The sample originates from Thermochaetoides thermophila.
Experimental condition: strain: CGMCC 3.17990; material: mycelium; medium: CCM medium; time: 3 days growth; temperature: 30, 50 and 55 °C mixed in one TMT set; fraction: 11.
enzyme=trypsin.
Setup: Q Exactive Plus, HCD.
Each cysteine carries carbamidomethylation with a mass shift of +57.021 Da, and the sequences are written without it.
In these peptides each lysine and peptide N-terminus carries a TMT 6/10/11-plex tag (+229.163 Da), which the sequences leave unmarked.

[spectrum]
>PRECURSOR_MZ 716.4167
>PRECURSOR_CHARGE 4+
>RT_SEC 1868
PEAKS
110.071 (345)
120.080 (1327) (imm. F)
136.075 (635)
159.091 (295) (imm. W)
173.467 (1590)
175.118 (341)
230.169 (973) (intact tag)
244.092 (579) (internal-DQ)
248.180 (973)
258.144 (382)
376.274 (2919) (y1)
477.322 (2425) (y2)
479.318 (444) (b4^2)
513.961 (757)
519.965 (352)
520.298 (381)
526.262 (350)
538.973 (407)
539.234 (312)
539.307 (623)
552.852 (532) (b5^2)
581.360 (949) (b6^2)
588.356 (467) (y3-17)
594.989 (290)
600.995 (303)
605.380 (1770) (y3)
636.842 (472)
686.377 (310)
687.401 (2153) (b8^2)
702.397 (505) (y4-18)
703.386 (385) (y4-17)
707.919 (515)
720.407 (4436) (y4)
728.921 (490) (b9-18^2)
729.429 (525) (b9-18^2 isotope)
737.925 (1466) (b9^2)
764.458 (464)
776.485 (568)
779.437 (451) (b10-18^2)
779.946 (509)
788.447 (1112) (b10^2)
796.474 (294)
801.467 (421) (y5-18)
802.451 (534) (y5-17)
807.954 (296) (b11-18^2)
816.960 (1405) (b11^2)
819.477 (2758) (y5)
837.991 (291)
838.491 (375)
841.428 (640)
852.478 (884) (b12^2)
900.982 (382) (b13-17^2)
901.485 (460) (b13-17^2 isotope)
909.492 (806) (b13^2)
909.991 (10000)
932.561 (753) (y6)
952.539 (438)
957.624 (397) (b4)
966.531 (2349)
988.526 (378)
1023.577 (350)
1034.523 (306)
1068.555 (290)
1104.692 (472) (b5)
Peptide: KIWAFGPDTTGANLLVDQTK
Conf.: good, 90%
Also possible: none in contention
Calculated monoisotopic mass: 2861.6260 Da | Precursor error: +4.1 ppm | Intensity explained: 56% | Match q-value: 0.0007 | Species: Chaetomium thermophilum | Stretches of unproven order: K1-A4, P7-D8